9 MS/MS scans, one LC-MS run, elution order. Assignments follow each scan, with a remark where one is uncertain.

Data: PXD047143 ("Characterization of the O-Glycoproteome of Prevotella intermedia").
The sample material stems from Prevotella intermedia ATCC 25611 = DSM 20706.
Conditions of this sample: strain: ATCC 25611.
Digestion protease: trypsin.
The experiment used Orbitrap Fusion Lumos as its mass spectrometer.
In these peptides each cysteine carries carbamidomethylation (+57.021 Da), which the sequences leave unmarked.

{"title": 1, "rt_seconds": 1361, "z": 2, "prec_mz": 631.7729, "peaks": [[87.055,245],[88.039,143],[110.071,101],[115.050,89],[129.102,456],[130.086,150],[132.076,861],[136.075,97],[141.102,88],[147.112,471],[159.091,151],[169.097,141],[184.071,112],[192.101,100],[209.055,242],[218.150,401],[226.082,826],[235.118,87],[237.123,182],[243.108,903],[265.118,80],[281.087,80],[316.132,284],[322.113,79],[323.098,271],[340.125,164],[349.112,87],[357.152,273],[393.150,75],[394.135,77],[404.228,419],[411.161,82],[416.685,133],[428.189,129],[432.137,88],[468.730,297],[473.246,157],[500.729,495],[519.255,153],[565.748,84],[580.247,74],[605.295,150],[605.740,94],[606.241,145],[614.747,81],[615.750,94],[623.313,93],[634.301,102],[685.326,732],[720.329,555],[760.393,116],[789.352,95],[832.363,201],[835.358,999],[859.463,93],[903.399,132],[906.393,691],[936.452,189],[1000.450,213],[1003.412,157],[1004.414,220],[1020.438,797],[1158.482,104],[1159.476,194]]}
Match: NQNAN[Deamidated]SNDWAK
Posterior probability: 98%
Other possibilities: none found
Mods: deamidation on N5
Chemical formula: C51H75N17O21
Order not shown by the fragments: N1-Q2, S6-N7
Peak annotations: 87.06 is a1+, 88.04 is immonium D, 129.10 is y1-H2O+, 130.09 is y1-NH3+, 147.11 is y1+, 159.09 is immonium W, 218.15 is y2+, 226.08 is b2-NH3+, 243.11 is b2+, 340.13 is b3-NH3+, 357.15 is b3+, 404.23 is y3+, 411.16 is b4-NH3+, 428.19 is b4+, 432.14 is internal N[Deamidated]SND, 519.26 is y4+, 565.75 is y10-H2O++, 720.33 is y6+, 835.36 is y7+, 906.39 is y8+, 1003.41 is y9-NH3+, 1020.44 is y9+

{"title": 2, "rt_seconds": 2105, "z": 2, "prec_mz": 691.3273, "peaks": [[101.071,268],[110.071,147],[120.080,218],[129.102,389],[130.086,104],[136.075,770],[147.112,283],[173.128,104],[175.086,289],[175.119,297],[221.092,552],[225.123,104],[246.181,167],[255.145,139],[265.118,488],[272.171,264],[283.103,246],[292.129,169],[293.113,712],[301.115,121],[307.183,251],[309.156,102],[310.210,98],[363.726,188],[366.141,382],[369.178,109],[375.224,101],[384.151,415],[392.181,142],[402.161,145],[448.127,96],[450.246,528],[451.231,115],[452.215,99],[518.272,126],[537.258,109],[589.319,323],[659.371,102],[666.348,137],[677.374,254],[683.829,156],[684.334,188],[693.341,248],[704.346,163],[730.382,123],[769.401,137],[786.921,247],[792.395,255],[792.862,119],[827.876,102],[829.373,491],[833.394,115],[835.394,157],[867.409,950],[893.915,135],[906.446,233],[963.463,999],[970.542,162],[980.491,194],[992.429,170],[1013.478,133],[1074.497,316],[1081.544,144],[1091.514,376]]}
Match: EGNTIYDAE[Methyl]EVK
Posterior probability: 85%
Other possibilities: none found
Mods: methylation on E9
Chemical formula: C59H92N14O24
Order not shown by the fragments: E1-N3, A8-E9
Peak annotations: 129.10 is y1-H2O+, 130.09 is y1-NH3+, 136.08 is immonium Y, 147.11 is y1+, 246.18 is y2+, 283.10 is b3-H2O+, 301.12 is b3+, 375.22 is y3+, 384.15 is b4-H2O+, 392.18 is internal IYD, 402.16 is b4+, 589.32 is y5+, 704.35 is y6+, 867.41 is y7+, 963.46 is y8-NH3+, 980.49 is y8+, 1081.54 is y9+

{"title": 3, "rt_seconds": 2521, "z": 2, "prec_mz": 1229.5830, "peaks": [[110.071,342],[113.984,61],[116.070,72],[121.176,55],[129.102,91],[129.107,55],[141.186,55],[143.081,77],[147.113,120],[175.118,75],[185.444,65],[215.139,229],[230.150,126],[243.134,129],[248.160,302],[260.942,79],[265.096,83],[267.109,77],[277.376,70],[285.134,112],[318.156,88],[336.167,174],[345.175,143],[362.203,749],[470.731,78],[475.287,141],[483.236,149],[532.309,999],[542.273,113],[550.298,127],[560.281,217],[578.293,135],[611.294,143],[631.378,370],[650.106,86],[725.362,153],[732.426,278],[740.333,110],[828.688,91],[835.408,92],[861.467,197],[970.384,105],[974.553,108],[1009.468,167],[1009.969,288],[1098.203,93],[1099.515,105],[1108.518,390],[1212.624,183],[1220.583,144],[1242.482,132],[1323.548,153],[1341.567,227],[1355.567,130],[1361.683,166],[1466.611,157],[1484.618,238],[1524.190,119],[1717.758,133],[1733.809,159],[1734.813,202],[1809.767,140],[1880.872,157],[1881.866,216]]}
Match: EIPTHFQEDDEE[Methyl]IETVGINTK
Posterior probability: 70%
Other possibilities: EIPTHFQEDDE[Methyl]EIETVGINTK 15%
The doubt is over which residue is modified.
Peak annotations, assuming the first: 110.07 is immonium H, 129.10 is y1-H2O+, 147.11 is y1+, 215.14 is a2+, 230.15 is y2-H2O+, 243.13 is b2+, 248.16 is y2+, 285.13 is internal HF, 318.16 is internal PTH-H2O, 336.17 is internal PTH, 345.18 is y3-NH3+, 362.20 is y3+, 475.29 is y4+, 483.24 is internal PTHF, 532.31 is y5+, 550.30 is y10-H2O++, 560.28 is b5-H2O+, 578.29 is b5+, 611.29 is internal PTHFQ, 631.38 is y6+, 725.36 is b6+, 732.43 is y7+, 740.33 is internal PTHFQE, 835.41 is b7-H2O+, 861.47 is y8+, 974.55 is y9+, 1009.47 is y17++, 1009.97 is y17++ isotope, 1099.52 is y19-H2O++, 1108.52 is y19++, 1220.58 is precursor-H2O++, 1323.55 is b11-H2O+, 1341.57 is b11+, 1361.68 is y12+, 1466.61 is b12-H2O+, 1484.62 is b12+, 1733.81 is y15+, 1734.81 is y15+ isotope, 1809.77 is b15-H2O+, 1880.87 is y16+, 1881.87 is y16+ isotope

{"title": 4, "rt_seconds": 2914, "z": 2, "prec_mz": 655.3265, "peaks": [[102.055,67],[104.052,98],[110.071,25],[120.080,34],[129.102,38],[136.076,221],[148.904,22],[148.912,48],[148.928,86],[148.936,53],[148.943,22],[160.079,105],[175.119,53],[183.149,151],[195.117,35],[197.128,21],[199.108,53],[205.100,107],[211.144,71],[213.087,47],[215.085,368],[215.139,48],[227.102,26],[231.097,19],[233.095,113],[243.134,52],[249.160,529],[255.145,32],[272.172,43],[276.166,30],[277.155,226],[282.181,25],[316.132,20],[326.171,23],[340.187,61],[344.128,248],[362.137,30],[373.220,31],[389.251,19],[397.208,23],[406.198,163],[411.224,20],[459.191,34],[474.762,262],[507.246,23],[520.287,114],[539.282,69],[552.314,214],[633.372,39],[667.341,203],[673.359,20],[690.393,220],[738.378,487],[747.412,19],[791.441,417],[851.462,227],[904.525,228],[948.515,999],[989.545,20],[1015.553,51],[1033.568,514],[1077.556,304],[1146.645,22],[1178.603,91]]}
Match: no peptide assigned

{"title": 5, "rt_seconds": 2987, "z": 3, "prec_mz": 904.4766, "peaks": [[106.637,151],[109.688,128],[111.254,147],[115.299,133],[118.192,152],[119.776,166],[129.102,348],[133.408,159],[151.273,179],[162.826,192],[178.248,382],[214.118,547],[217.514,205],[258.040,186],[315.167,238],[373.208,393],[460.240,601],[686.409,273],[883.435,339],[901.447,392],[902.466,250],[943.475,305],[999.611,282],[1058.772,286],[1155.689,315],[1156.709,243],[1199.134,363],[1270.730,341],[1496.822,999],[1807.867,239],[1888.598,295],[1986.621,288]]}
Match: VNTPGSVSDMKVPEN[Deamidated]GVLTVLISPEK
Posterior probability: 90%
Other possibilities: none found
Mods: deamidation on N15
Chemical formula: C118H199N29O41S
Order not shown by the fragments: V1-N2, P4-V12, P13-E14, G16-V17, L18-V20, P24-K26
Peak annotations: 129.10 is y1-H2O+, 214.12 is b2+, 315.17 is b3+, 373.21 is y3+, 460.24 is y4+, 686.41 is y6+, 999.61 is y9+, 1155.69 is y11+, 1199.13 is y23++, 1270.73 is y12+, 1496.82 is y14+

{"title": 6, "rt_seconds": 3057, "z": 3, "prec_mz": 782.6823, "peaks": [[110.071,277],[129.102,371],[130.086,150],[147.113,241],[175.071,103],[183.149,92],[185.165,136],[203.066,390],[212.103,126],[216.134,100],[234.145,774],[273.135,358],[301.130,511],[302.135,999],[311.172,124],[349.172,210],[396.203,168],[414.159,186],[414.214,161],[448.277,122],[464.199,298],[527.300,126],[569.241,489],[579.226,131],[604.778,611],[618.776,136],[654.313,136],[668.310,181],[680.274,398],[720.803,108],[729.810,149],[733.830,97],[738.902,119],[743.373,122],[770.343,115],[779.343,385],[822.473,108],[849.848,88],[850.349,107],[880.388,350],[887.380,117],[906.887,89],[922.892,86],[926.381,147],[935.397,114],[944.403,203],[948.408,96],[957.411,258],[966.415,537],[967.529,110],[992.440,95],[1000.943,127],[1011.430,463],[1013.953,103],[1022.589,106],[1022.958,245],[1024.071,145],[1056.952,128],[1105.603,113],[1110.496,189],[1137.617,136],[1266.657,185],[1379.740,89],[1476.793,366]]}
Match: SDVLGTTDVPNVVMTVTDDDSK with a calcium ion in place of two protons (+37.947 Da); the site is not settled
Posterior probability: 90%
Other possibilities: none found
Peak annotations: 129.10 is y1-H2O+, 130.09 is y1-NH3+, 147.11 is y1+, 175.07 is a2+, 203.07 is b2+, 212.10 is internal PN, 216.13 is y2-H2O+, 234.15 is y2+, 302.14 is b3+, 311.17 is internal VPN, 349.17 is y3+, 464.20 is y4+, 579.23 is y5+, 680.27 is y6+, 779.34 is y7+, 880.39 is y8+, 887.38 is y16++, 926.38 is b9+, 957.41 is y18-H2O++, 966.42 is y18++, 1011.43 is y9+, 1013.95 is y19-H2O++, 1022.96 is y19++, 1110.50 is y10+

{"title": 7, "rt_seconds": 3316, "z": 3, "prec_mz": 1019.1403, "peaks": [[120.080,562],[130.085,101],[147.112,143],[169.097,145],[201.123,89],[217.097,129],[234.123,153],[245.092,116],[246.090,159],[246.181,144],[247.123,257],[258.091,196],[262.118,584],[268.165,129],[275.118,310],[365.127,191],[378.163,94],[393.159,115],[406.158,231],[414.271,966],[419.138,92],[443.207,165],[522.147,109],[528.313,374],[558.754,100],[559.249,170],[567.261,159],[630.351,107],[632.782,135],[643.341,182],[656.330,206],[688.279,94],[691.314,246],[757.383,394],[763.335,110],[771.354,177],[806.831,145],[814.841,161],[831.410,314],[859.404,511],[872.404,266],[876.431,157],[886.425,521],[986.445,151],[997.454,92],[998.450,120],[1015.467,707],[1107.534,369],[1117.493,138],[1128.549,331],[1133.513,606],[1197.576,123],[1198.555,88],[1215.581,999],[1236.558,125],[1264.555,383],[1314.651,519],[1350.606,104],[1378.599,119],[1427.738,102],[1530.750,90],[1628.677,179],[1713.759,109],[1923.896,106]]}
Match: FNTNGRPAW[Oxidation]M[Oxidation]NFCIVSLEENDNPAVK
Posterior probability: 65%
Other possibilities: FNTNGRP[Oxidation]AWM[Oxidation]NFCIVSLEENDNPAVK 5%
The doubt is over which residue is modified.
Peak annotations, assuming the first: 120.08 is immonium F, 130.09 is y1-NH3+, 147.11 is y1+, 169.10 is internal PA, 201.12 is internal SL, 234.12 is a2+, 245.09 is b2-NH3+, 246.18 is y2+, 262.12 is b2+, 268.17 is internal PAV, 414.27 is y4+, 528.31 is y5+, 643.34 is y6+, 757.38 is y7+, 814.84 is b13++, 859.40 is y15-NH3++, 886.43 is y8+, 997.45 is y9-H2O+, 1015.47 is y9+, 1128.55 is y10+, 1197.58 is y11-H2O+, 1198.56 is y11-NH3+, 1215.58 is y11+, 1264.56 is b21++, 1314.65 is y12+, 1427.74 is y13+, 1628.68 is b13+

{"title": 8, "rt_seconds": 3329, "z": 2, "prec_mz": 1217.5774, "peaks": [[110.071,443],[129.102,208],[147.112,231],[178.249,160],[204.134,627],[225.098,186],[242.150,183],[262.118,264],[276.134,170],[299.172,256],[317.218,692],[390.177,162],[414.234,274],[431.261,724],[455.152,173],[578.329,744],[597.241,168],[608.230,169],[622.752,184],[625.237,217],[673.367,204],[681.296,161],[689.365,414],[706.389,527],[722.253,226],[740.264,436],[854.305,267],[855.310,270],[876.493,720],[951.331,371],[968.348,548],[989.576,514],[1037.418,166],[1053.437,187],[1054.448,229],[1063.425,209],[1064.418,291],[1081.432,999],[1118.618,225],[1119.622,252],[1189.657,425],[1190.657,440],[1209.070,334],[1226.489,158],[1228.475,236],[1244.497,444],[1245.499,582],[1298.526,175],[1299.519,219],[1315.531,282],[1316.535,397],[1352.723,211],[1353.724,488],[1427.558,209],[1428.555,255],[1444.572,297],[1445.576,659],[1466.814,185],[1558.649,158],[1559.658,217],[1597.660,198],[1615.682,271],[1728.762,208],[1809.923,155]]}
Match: [Carbamyl]-GWDSHDNNLYAELGLQFNLGK
Posterior probability: 55%
Other possibilities: none found
Peak annotations: 110.07 is immonium H, 129.10 is y1-H2O+, 147.11 is y1+, 204.13 is y2+, 225.10 is internal SH, 242.15 is internal LQ, 262.12 is internal FN, 276.13 is internal QF, 299.17 is internal GLQ, 317.22 is y3+, 390.18 is internal QFN, 414.23 is y4-NH3+, 431.26 is y4+, 455.15 is internal DSHD, 578.33 is y5+, 689.37 is y6-NH3+, 706.39 is y6+, 855.31 is b7+, 876.49 is y8+, 951.33 is b8-H2O+, 989.58 is y9+, 1064.42 is b9-H2O+, 1118.62 is y10+, 1119.62 is y10+ isotope, 1189.66 is y11+, 1190.66 is y11+ isotope, 1209.07 is precursor-NH3++, 1228.48 is b10-NH3+, 1245.50 is b10+, 1298.53 is b11-H2O+, 1299.52 is b11-H2O+ isotope, 1316.54 is b11+, 1352.72 is y12+, 1427.56 is b12-H2O+, 1428.56 is b12-NH3+, 1445.58 is b12+, 1558.65 is b13+, 1559.66 is b13+ isotope, 1597.66 is b14-H2O+, 1615.68 is b14+, 1728.76 is b15+

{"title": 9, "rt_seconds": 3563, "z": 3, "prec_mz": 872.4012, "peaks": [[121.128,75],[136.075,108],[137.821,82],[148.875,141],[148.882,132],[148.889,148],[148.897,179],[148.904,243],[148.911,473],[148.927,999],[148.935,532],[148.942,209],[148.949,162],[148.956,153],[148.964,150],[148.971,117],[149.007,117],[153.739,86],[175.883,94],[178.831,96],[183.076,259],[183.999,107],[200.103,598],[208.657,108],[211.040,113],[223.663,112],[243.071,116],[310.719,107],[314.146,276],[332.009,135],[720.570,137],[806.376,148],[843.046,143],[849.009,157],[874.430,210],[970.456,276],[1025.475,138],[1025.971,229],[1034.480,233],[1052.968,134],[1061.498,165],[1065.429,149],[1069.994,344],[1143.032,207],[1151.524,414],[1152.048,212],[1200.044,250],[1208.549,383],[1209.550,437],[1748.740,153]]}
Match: not identified